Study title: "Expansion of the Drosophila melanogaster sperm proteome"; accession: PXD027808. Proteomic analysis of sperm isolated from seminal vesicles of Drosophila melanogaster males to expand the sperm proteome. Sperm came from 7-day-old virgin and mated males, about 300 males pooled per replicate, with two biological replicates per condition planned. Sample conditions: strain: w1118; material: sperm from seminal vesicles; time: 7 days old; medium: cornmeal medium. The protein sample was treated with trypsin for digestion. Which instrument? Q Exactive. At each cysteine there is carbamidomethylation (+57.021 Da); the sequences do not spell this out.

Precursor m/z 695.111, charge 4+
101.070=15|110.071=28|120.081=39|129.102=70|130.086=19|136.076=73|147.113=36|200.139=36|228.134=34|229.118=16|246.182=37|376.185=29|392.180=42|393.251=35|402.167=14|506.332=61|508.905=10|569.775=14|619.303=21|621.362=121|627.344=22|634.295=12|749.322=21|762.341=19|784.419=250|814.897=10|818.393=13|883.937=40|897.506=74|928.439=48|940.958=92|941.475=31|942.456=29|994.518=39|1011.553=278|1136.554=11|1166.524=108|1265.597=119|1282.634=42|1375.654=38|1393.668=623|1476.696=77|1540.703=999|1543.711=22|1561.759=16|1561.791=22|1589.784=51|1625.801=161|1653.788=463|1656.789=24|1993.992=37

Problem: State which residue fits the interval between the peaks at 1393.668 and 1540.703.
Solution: The separation is 147.035, consistent with methionine (M) with oxidation at residue mass 147.035.

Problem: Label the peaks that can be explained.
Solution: immonium Q (101.070); immonium H (110.071); immonium F (120.081); y1-H2O (129.102); y1-NH3 (130.086); immonium Y (136.076); y1 (147.113); internal VQ-CO (200.139); internal VQ (228.134); internal DL (229.118); y2 (246.182); internal DLF (376.185); internal LYD (392.180); y3 (393.251); y4 (506.332); y5 (621.362); b7 (627.344); b15-NH3^2 (762.341); y6 (784.419); b16-H2O^2 (818.393); b17^2 (883.937); y7 (897.506); b10 (928.439); b18^2 (940.958); y8-NH3 (994.518); y8 (1011.553); b21^2 (1136.554); b12 (1166.524); b13 (1265.597); b14-H2O (1375.654); b14 (1393.668); b15-CH4SO (1476.696); b15 (1540.703); b16-CH4SO (1589.784); a16 (1625.801); b16 (1653.788); b19 (1993.992)

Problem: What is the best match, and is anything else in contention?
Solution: KVGLGGDGEDTHVQM[Oxidation]LLNLYDLFVK
Reliability: high, 99%

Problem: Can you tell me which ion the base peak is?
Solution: The ion b15 gives the peak at m/z 1540.703; it corresponds to the first 15 residues (KVGLGGDGEDTHVQM), charge 1+.